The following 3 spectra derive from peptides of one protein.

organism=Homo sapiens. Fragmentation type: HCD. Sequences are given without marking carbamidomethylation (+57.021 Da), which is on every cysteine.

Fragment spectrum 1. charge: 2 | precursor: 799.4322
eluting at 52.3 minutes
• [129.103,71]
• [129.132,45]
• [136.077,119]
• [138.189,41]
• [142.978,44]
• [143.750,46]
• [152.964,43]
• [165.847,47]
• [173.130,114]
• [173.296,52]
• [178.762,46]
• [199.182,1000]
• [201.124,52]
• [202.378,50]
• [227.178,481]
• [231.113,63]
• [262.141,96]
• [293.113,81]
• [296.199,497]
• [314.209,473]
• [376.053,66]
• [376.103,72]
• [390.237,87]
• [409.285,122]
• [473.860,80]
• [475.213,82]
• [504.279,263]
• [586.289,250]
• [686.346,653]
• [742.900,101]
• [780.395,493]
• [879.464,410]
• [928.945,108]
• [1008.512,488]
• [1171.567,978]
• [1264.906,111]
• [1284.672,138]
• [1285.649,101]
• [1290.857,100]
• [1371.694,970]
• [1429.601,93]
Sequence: IISIYEVFENKDK, 99%
Interpreted peaks: 262.14 is y2+; 390.24 is y3+; 504.28 is y4+; 780.40 is y6+; 879.46 is y7+; 1008.51 is y8+; 1171.57 is y9+; 586.29 is y9++; 1284.67 is y10+; 1371.69 is y11+; 686.35 is y11++; 742.90 is y12++; 227.18 is b2+; 314.21 is b3+; 129.10 is y1-H2O+; 296.20 is b3-H2O+; 409.29 is b4-H2O+; 199.18 is a2+; 173.13 is int IS-CO; 201.12 is int IS; 293.11 is int YE; 136.08 is immonium Y

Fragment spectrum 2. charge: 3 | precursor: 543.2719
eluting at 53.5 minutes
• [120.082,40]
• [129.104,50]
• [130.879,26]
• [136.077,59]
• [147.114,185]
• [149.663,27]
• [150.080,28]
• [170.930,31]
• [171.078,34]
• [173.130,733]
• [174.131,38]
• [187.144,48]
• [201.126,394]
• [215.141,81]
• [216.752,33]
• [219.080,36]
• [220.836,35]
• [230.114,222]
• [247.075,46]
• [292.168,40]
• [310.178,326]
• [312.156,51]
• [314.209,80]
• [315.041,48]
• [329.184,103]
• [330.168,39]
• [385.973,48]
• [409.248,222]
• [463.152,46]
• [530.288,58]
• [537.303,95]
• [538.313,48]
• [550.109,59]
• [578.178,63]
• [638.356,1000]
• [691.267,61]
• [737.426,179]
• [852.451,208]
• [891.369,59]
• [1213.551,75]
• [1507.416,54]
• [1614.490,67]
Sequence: SLLTDMDDVTQVYK, 99%
Interpreted peaks: 147.11 is y1+; 310.18 is y2+; 409.25 is y3+; 537.30 is y4+; 638.36 is y5+; 737.43 is y6+; 852.45 is y7+; 1213.55 is y10+; 201.13 is b2+; 314.21 is b3+; 530.29 is b5+; 129.10 is y1-H2O+; 292.17 is y2-H2O+; 173.13 is a2+; 187.14 is int LT-CO; 215.14 is int LT; 219.08 is int DM-CO; 230.11 is int TQ; 247.08 is int DM; 312.16 is int LTD-H2O; 329.18 is int VTQ; 330.17 is int LTD; 463.15 is int TDMD; 136.08 is immonium Y; 174.13 is a2+ 13C

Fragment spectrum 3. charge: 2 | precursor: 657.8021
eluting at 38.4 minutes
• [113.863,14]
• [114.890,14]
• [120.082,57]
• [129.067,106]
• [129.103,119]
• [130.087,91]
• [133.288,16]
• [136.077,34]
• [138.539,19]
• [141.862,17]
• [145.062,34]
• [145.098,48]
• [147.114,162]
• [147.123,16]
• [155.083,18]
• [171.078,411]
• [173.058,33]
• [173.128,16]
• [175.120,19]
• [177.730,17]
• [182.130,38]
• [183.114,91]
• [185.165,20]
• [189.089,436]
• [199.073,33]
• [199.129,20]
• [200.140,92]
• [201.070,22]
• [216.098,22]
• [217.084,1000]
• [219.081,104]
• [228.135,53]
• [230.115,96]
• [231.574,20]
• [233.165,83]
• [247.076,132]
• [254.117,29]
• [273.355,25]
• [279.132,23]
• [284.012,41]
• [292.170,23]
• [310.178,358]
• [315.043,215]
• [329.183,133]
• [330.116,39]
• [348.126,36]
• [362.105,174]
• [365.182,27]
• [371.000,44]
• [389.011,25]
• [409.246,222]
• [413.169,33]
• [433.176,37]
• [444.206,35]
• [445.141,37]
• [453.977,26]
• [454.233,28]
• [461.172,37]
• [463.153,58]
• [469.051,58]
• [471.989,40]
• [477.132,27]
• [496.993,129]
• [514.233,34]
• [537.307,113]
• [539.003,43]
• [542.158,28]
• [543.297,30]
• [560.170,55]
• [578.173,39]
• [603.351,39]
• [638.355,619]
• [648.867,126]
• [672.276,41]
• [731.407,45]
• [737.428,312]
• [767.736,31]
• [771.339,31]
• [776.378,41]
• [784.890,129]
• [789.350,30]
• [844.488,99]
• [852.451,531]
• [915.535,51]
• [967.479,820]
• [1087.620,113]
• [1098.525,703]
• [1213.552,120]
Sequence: TDMDDVTQVYK, 99%
Interpreted peaks: 147.11 is y1+; 310.18 is y2+; 409.25 is y3+; 537.31 is y4+; 638.36 is y5+; 737.43 is y6+; 852.45 is y7+; 967.48 is y8+; 1098.53 is y9+; 1213.55 is y10+; 217.08 is b2+; 348.13 is b3+; 463.15 is b4+; 129.10 is y1-H2O+; 130.09 is y1-NH3+; 199.07 is b2-H2O+; 330.12 is b3-H2O+; 445.14 is b4-H2O+; 560.17 is b5-H2O+; 189.09 is a2+; 200.14 is int QV-CO; 219.08 is int DM-CO; 228.14 is int QV; 230.12 is int TQ; 247.08 is int DM; 329.18 is int VTQ; 362.11 is int DMD; 461.17 is int MDDV; 477.13 is int DMDD; 136.08 is immonium Y

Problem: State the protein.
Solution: NUAK family SNF1-like kinase 1 (NUAK1, O60285).

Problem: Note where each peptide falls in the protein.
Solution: IISIYEVFENKDK (115-127), SLLTDMDDVTQVYK (638-651), TDMDDVTQVYK (641-651).

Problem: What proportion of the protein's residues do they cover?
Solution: The protein has 661 residues and they cover 27 of them (4%).